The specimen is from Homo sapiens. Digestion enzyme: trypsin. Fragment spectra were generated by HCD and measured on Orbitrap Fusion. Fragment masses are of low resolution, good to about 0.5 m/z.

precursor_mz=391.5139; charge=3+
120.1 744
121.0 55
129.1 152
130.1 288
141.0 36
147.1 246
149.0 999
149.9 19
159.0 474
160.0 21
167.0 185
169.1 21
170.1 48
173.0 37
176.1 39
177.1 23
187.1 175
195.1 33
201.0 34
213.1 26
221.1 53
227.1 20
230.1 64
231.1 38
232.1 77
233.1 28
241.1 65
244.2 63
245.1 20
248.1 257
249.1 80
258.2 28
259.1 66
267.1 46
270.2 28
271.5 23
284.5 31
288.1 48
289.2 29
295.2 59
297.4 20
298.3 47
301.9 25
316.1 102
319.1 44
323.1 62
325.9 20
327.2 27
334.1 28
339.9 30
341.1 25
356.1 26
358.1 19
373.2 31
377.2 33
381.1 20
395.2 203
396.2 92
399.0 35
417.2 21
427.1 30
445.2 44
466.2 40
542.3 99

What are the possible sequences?
1. DAEEWFFTK (confidence 0.99)

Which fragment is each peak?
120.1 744 F immonium
121.0 55 unknown
129.1 152 y1-H2O
130.1 288 y1-NH3
141.0 36 unknown
147.1 246 y1
149.0 999 unknown
149.9 19 unknown
159.0 474 unknown
160.0 21 unknown
167.0 185 unknown
169.1 21 b2-H2O
170.1 48 unknown
173.0 37 unknown
176.1 39 unknown
177.1 23 unknown
187.1 175 b2
195.1 33 unknown
201.0 34 unknown
213.1 26 unknown
221.1 53 unknown
227.1 20 unknown
230.1 64 unknown
231.1 38 unknown
232.1 77 unknown
233.1 28 unknown
241.1 65 unknown
244.2 63 unknown
245.1 20 unknown
248.1 257 y2
249.1 80 unknown
258.2 28 unknown
259.1 66 unknown
267.1 46 unknown
270.2 28 unknown
271.5 23 unknown
284.5 31 unknown
288.1 48 a3
289.2 29 unknown
295.2 59 unknown
297.4 20 unknown
298.3 47 unknown
301.9 25 unknown
316.1 102 b3
319.1 44 unknown
323.1 62 unknown
325.9 20 unknown
327.2 27 unknown
334.1 28 unknown
339.9 30 unknown
341.1 25 unknown
356.1 26 unknown
358.1 19 unknown
373.2 31 unknown
377.2 33 y3-H2O
381.1 20 unknown
395.2 203 y3
396.2 92 unknown
399.0 35 unknown
417.2 21 unknown
427.1 30 unknown
445.2 44 b4
466.2 40 unknown
542.3 99 y4

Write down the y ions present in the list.
y1, y2, y3 and y4.

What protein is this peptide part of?
Keratin, type I cytoskeletal 14 (KRT14, P02533), residues 301 to 309.